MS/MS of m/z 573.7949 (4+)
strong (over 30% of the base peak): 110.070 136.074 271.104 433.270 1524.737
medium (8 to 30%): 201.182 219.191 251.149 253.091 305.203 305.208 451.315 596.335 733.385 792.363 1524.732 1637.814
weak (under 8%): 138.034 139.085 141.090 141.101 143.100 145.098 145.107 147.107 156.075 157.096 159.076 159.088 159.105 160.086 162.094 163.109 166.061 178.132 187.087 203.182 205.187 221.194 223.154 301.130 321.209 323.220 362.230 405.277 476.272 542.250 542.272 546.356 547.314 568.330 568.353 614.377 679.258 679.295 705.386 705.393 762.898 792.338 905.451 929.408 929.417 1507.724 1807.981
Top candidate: [iTRAQ8plex]-QYHLYRDEDILGTLHD
Match probability: 0.90
Could also be: none in contention
PTMs: an iTRAQ 8-plex tag on the N-terminus; Precursor error: +0.7 ppm; Matched intensity: 58%; Backbone bonds with an ion: 7 of 15; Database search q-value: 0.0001; Observed mass: 2291.150 Da
Peak assignments:
m/z 110.070: H immonium
m/z 136.074: Y immonium
m/z 159.076: internal-GT
m/z 223.154: internal-HL-CO
m/z 251.149: internal-HL
m/z 253.091: y2-H2O
m/z 271.104: y2
m/z 301.130: internal-YH
m/z 405.277: a1
m/z 433.270: b1
m/z 542.250: y5
m/z 568.330: a2
m/z 596.335: b2
m/z 705.393: a3
m/z 733.385: b3
m/z 1507.724: b9-NH3
m/z 1524.737: b9
m/z 1637.814: b10

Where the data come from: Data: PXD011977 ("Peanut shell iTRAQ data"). The sample under study is from Arachis hypogaea. Conditions of this sample: run type: fraction series; material: shell; extract: high-pH reversed-phase peptide fraction; itraq channels: mixed treatment conditions. Peptides were produced with trypsin as the protease. The instrument was TripleTOF 5600.